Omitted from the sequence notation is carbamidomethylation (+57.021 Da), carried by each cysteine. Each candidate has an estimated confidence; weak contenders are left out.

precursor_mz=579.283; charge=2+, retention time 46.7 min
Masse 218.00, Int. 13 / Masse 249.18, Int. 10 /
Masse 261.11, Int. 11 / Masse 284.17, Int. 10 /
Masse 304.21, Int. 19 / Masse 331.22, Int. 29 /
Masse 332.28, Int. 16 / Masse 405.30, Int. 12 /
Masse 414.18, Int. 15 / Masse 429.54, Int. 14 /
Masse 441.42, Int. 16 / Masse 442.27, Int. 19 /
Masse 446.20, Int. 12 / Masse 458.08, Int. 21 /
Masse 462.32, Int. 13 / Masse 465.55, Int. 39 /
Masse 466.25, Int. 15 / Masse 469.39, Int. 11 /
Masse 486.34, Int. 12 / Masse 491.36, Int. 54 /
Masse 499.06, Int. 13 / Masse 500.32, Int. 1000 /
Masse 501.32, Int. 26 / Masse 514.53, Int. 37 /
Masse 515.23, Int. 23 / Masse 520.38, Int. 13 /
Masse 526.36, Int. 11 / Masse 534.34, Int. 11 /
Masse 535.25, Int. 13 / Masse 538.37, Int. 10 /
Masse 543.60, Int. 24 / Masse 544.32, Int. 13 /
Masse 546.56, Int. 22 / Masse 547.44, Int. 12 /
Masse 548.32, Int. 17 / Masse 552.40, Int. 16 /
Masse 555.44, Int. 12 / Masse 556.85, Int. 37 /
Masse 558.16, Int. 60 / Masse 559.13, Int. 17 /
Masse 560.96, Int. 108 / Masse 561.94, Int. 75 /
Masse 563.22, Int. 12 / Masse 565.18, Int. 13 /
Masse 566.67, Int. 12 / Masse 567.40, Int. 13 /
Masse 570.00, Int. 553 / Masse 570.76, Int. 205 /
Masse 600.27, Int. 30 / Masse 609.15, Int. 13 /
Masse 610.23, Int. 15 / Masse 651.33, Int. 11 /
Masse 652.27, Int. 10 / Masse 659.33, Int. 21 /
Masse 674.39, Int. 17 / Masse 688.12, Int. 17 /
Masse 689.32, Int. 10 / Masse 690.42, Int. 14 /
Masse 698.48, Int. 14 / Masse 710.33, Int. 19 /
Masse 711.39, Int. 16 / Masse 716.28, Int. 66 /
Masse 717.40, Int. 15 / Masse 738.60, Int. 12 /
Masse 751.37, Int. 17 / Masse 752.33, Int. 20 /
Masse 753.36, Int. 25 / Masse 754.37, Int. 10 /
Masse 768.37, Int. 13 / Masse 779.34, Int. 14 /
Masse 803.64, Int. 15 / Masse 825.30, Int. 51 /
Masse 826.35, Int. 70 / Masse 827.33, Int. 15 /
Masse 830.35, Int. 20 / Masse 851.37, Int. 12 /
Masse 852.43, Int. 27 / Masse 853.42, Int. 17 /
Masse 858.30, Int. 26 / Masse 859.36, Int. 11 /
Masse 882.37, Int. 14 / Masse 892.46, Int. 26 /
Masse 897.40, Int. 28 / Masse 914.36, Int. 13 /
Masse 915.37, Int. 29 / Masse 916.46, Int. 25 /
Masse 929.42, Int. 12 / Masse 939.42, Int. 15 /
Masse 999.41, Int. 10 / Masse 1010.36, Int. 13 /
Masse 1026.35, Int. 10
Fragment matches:
ion	m/z
y5	558.16
y6	659.33
y7	716.28
y9++	500.32
b6	600.27
b8	826.35
precursor-H2O++	570.00
y5 13C	559.13
y7 13C	717.40
b8 13C	827.33
Leading candidate: GTPWGTPEQGK [fairly confident]
Modifications: none
Theoretical neutral mass: 1156.5513 Da
Intensity explained: 51%
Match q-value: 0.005
Precursor neutral mass: 1156.551 Da
Residues the ladder does not order: G1-T2, P3-W4, P7-E8, Q9-K11

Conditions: Sample source (organism): Magallana gigas. The sample: material: gill mitochondria; extract: phosphoprotein-enriched mitochondrial proteins. The sample was digested using trypsin. Peptides were fragmented with CID. Fragment tolerance: 0.5 m/z.